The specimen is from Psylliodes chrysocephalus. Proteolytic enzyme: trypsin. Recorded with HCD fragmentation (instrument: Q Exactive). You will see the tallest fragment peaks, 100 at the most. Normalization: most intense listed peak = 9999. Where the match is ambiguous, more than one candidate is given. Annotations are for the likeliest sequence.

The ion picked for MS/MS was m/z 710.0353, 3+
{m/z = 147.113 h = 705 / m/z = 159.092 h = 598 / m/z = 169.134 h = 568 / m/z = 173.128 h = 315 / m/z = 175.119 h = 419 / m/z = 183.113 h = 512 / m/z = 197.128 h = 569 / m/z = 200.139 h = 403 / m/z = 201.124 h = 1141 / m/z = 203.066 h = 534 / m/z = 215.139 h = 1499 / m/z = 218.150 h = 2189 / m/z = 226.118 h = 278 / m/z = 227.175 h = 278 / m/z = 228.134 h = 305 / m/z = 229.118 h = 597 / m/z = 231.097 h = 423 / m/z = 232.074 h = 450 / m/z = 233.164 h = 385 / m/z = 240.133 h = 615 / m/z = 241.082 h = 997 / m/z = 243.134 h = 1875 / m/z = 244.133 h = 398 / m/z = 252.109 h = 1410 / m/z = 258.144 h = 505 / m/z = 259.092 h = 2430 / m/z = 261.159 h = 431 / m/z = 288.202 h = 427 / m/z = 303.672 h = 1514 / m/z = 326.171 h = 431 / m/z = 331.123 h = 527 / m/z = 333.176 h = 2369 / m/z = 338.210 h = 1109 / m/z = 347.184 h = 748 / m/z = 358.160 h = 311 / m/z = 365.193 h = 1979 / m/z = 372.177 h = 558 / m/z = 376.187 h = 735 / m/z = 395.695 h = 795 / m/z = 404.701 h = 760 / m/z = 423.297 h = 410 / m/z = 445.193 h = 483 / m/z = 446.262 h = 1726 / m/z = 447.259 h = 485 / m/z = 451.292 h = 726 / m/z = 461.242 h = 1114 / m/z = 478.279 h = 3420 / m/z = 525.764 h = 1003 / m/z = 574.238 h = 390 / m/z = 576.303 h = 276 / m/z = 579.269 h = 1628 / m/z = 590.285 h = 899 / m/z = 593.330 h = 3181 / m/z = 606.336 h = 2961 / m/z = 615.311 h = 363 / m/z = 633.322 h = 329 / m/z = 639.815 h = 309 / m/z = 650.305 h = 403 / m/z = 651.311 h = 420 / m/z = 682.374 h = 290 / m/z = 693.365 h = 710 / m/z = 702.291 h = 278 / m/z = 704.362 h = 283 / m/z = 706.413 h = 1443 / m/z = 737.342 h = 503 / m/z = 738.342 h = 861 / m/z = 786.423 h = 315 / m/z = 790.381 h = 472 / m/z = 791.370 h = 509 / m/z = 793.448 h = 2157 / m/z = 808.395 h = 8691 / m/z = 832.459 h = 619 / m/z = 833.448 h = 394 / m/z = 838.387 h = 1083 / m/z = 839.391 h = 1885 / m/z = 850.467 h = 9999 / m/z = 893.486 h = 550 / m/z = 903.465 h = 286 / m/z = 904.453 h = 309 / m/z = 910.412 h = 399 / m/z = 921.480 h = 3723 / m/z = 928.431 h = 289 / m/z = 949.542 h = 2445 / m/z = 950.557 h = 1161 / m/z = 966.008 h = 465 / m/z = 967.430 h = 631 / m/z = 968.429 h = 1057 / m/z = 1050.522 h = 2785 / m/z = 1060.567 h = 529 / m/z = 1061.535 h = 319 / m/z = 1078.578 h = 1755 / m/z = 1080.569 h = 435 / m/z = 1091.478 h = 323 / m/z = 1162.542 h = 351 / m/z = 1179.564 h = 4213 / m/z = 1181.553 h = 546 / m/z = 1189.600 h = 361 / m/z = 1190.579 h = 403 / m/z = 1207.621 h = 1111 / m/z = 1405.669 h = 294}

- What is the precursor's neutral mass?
  2127.084 Da. Working: subtract the proton mass 1.00728 from the m/z, then multiply by 3.

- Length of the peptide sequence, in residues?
  It contains 19 residues.

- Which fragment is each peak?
  147.113 is y1 +K; 218.150 is y2 +A; 333.176 is y3 +D; 446.262 is y4 +L; 593.330 is y5 +F; 706.413 is y6 +L; 793.448 is y7 +S; 850.467 is y8 +G; 949.542 is y9 +V; 1078.578 is y10 +E; 1207.621 is y11 +E; 252.109 is b2 +HN; 365.193 is b3 +I; 478.279 is b4 +I; 606.336 is b5 +Q; 303.672 is b5++; 693.365 is b6 +S; 347.184 is b6++; 808.395 is b7 +D; 404.701 is b7++; 921.480 is b8 +I; 461.242 is b8++; 1050.522 is b9 +E; 525.764 is b9++; 1179.564 is b10 +E; 590.285 is b10++; 639.815 is b11++ +V; 200.139 is y2-H2O; 201.124 is y2-NH3; 576.303 is y5-NH3; 832.459 is y8-H2O; 833.448 is y8-NH3; 1060.567 is y10-H2O; 1189.600 is y11-H2O; 790.381 is b7-H2O; 791.370 is b7-NH3; 395.695 is b7-H2O++; 903.465 is b8-H2O; 904.453 is b8-NH3; 1162.542 is b10-NH3; 1405.669 is b13-NH3; 893.486 is a8; 704.362 is p-NH3+++; 203.066 is SD internal; 215.139 is IE-CO internal; 227.175 is II internal; 228.134 is NI internal; 229.118 is DI internal; 231.097 is EE-CO internal; 233.164 is LF-CO internal; 240.133 is GSL-H2O internal; 241.082 is EE-H2O internal; 243.134 is IE internal; 258.144 is GSL internal; 259.092 is EE internal; 261.159 is LF internal; 331.123 is QSD internal; 358.160 is DIE internal; 372.177 is IEE internal; 376.187 is FLD internal; 445.193 is SDIE internal

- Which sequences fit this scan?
  HNIIQSDIEEVGSLFLDAK
Match confidence: 99%